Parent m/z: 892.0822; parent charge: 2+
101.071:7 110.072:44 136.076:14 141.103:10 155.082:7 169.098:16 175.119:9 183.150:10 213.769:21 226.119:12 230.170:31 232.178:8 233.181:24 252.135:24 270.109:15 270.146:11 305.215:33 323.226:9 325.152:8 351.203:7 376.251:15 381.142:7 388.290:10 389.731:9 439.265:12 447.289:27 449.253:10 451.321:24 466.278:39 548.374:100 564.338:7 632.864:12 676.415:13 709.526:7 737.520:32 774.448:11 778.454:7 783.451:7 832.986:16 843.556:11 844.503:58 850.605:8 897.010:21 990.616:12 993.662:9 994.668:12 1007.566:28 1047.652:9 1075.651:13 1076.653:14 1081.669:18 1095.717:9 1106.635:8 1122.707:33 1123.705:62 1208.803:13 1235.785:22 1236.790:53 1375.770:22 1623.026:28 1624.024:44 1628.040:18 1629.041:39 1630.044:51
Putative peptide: [+304.2071]-K[+304.2071]LE[+14.0157]EIPK[+304.2071]
Certainty: 85%
Modified residues: a TMTpro tag on the N-terminus, a TMTpro tag on K1, methylation on E3 and a TMTpro tag on K7
Theoretical neutral mass: 1782.1437 Da
Precursor mass error: +3.5 ppm
Share of listed intensity explained: 20%
Source protein: 26S proteasome non-ATPase regulatory subunit 12 (PSMD12, O00232)
Protein's organism: Homo sapiens
Observed mass: 1782.150 Da
Ion assignments:
  548.374 y2
  305.215 intact tag
  1122.707 b4
  737.520 b1
  451.321 y1
  1235.785 b5
  993.662 b3
  850.605 b2
  709.526 a1

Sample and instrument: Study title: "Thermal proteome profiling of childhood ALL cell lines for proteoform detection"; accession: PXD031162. Sample source (organism): Homo sapiens. The sample: material: cells; health: childhood B cell precursor acute lymphoblastic leukemia; extract: soluble protein after heat treatment; fraction: 55. Enzymatic digestion was performed using trypsin. MS instrument: Q Exactive HF | fragmentation: HCD.